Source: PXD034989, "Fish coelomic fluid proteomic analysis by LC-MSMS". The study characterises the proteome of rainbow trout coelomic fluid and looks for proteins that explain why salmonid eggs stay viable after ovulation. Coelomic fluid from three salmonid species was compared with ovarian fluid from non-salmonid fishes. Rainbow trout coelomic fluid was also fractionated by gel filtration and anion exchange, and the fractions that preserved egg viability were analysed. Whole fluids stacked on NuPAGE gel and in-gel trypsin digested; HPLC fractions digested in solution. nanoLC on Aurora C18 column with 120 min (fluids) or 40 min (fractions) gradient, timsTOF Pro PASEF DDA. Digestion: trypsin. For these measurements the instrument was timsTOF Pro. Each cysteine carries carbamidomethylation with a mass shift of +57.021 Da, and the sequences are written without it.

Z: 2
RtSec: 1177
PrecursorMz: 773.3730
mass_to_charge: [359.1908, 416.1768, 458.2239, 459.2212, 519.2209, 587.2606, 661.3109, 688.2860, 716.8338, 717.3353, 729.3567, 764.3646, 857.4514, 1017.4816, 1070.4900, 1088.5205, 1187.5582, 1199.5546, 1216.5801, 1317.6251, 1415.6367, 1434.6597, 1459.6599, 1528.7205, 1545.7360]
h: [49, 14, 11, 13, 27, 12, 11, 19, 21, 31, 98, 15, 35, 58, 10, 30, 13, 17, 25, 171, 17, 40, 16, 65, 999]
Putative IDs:
#1 IDTQACKPLCPDK [confident, 99%]
Molecular formula: C64H108N18O22S2
Explained intensity: 90%
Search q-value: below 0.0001
Measured neutral mass: 1544.731 Da
Ion assignments: 359.1908 y3 | 416.1768 int(DTQA) | 458.2239 b4 | 519.2209 y4 | 716.8338 y12^2 | 717.3353 y12^2 iso1 | 729.3567 y6 | 764.3646 precursor-18^2 | 857.4514 y7 | 1017.4816 y8 | 1088.5205 y9 | 1187.5582 b10 | 1199.5546 y10-17 | 1216.5801 y10 | 1317.6251 y11 | 1415.6367 y12-17 | 1545.7360 precursor